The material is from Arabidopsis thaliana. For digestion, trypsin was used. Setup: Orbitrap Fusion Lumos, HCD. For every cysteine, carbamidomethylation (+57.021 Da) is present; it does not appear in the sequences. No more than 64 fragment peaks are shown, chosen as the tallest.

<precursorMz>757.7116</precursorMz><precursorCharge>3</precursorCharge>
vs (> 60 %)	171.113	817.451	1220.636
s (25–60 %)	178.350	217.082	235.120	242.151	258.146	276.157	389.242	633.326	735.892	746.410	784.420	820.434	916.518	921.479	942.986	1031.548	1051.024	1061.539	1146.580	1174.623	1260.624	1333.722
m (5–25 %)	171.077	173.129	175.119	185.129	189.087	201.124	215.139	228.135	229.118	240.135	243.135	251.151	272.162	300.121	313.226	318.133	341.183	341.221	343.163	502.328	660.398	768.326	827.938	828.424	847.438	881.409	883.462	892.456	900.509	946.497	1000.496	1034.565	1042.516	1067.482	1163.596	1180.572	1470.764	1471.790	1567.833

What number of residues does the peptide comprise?
It contains 21 residues.

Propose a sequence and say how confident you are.
AVTDTESPHLGEITCGTLLEK, probability 0.99

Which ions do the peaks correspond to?
ion	m/z
b2+	171.113
y11+	1220.636
y19++	1051.024
y10-NH3+	1146.580
y14++	784.420
y8+	921.479
int PH	235.120
y12+	1333.722
y17++	942.986
y13++	735.892
int TD	217.082
y3+	389.242
y2+	276.157
y2-H2O+	258.146
y7+	820.434
int VT	201.124
y6+	660.398
y18++	1000.496
y19-NH3++	1042.516
y15++	827.938
y4+	502.328
y9+	1034.565
y14+	1567.833
int TDT	318.133
int TD-CO	189.087
b3+	272.162
y16-H2O++	883.462
int EI	243.135
int IT	215.139
int TDT-H2O	300.121
y13+	1470.764
y10+	1163.596
int HL	251.151
y16++	892.456
int VT-CO	173.129
Probably co-isolated: LAGVLDVYEAHLSK/2 at m/z 757.92, with b2+ 185.129, b3+ 242.151, b4+ 341.221, y7+ 847.438, b10+ 1031.548, y9+ 1061.539, y10+ 1174.623